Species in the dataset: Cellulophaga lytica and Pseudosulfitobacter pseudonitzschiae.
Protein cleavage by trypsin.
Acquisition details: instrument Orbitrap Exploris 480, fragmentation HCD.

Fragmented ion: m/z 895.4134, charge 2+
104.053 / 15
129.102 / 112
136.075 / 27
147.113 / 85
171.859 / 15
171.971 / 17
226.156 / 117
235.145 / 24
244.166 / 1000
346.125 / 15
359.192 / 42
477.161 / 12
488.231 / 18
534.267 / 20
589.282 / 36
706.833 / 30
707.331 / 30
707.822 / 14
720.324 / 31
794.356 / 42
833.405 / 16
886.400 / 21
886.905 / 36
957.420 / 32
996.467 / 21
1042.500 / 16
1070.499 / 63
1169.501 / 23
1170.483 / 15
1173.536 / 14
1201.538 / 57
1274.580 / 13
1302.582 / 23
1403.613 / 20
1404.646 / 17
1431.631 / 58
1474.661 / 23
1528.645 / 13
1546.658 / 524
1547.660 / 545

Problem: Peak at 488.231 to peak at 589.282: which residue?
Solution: The peaks are 101.051 apart, matching threonine (T) with residue mass 101.048.

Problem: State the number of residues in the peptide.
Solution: Peptide length = 14 residues.

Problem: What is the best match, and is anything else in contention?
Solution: YVDRMEYLMTEDPK
Probability: 0.99

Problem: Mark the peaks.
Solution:
y(2): 244.166
b(12) isotope: 1547.660
b(12): 1546.658
y(2)-H2O: 226.156
y(1)-H2O: 129.102
y(1): 147.113
b(8): 1070.499
b(11): 1431.631
b(9): 1201.538
y(3): 359.192
b(6): 794.356
precursor-NH3++: 886.905
y(5): 589.282
b(7): 957.420
y(6): 720.324
y(11)++ isotope: 707.331
y(11)++: 706.833
Y immonium: 136.075
a(2): 235.145
b(10): 1302.582
precursor-H2O++: 886.400
y(8): 996.467
b(4): 534.267
y(4): 488.231
a(8): 1042.500
y(7): 833.405
internal TED: 346.125
M immonium: 104.053
b(12)-H2O: 1528.645

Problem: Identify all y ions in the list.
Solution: y1, y2, y3, y4, y5, y6, y7, y8 and y11.